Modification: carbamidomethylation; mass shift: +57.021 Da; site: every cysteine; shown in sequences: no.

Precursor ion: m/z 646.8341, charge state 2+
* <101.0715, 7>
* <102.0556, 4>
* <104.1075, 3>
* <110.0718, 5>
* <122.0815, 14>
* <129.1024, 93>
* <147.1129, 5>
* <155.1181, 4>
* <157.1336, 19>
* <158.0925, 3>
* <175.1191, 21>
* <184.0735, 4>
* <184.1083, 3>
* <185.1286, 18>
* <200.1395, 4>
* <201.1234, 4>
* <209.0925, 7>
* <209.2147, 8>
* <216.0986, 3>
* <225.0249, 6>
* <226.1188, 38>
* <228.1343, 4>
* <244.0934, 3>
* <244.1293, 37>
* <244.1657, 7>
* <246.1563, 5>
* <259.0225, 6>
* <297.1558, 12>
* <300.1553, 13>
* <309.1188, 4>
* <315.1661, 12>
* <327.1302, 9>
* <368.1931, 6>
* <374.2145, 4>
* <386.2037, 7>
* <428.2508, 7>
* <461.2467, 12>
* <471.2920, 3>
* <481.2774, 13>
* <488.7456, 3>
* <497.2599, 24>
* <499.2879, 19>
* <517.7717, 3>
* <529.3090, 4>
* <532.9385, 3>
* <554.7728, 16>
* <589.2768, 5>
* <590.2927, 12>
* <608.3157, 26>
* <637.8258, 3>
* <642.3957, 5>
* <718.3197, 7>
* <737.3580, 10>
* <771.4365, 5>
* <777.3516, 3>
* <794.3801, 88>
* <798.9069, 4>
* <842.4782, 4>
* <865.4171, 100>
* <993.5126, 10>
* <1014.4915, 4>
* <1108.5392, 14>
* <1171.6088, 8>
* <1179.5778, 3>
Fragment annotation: 175.12 is y1 +R, 246.16 is y2 +A, 374.21 is y3 +Q, 461.25 is y4 +S, 608.32 is y5 +F, 737.36 is y6 +E, 794.38 is y7 +G, 865.42 is y8 +A, 993.51 is y9 +K, 497.26 is y9++, 1108.54 is y10 +D, 554.77 is y10++, 1179.58 is y11 +A, 590.29 is y11++, 185.13 is b2 +LA, 300.16 is b3 +D, 428.25 is b4 +K, 499.29 is b5 +A, 158.09 is y1-NH3, 777.35 is y7-NH3, 488.75 is y9-NH3++, 481.28 is b5-H2O, 157.13 is a2, 471.29 is a5, 637.83 is precursor-H2O++, 200.14 is KA internal, 216.10 is SQ internal, 244.13 is DK internal, 315.17 is ADK internal, 386.20 is ADKA internal, 101.07 is immonium Q, 102.06 is immonium E
Likeliest peptide: LADKAGEFSQAR
Confidence in the match: near certain
PTMs: none
Theoretical neutral mass: 1291.6521 Da
Mass error: +1.2 ppm
Explained intensity: 64%
Cleavages seen: 11 of 11
Neutral mass: 1291.654 Da
Residues whose order the peaks leave open: none

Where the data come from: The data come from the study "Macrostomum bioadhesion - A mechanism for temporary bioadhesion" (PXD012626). Taxonomy: Macrostomum lignano. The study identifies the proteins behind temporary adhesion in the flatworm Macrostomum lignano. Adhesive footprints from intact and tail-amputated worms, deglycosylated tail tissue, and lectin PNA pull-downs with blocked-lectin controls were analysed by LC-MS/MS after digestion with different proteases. Sample conditions: strain: DV1. Digestion: trypsin. The spectra come from Q Exactive, and fragmentation was by HCD.